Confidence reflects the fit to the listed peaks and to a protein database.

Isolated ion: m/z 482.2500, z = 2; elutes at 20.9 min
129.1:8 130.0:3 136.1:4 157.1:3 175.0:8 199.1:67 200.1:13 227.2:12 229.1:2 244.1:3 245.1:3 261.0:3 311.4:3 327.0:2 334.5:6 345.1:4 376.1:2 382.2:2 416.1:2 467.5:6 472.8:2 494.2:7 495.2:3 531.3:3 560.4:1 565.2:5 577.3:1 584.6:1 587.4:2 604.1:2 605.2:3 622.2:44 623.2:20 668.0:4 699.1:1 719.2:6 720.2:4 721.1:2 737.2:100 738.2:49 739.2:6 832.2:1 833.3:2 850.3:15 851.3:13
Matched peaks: y1 +R (175.0); y4 +TMS (494.2); y5 +A (565.2); y6 +G (622.2); y7 +D (737.2); y8 +I (850.3); b2 +II (227.2); y1-H2O (157.1); y2-H2O (244.1); y3-NH3 (376.1); y6-H2O (604.1); y6-NH3 (605.2); y7-H2O (719.2); y8-NH3 (833.3); a2 (199.1); y4 iso1 (495.2); y6 iso1 (623.2); y7 iso1 (738.2)
Best match: IIDGATMSR, 99%
PTMs: none; Molecular formula: C39H70N12O14S; Calculated mass: 962.4855 Da; Share of listed intensity explained: 77%; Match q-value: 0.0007; Neutral mass: 962.485 Da; Order not shown by the fragments: T6-S8

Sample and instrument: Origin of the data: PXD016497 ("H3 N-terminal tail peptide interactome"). This sample is of Xenopus laevis origin. Sample conditions: material: egg extract; extract: biotinylated H3.3 N-terminal tail peptide pull-down, streptavidin beads. The digesting enzyme was trypsin. Recorded with HCD fragmentation (instrument: Orbitrap Fusion). The fragment scans are low resolution (about ±0.5 m/z).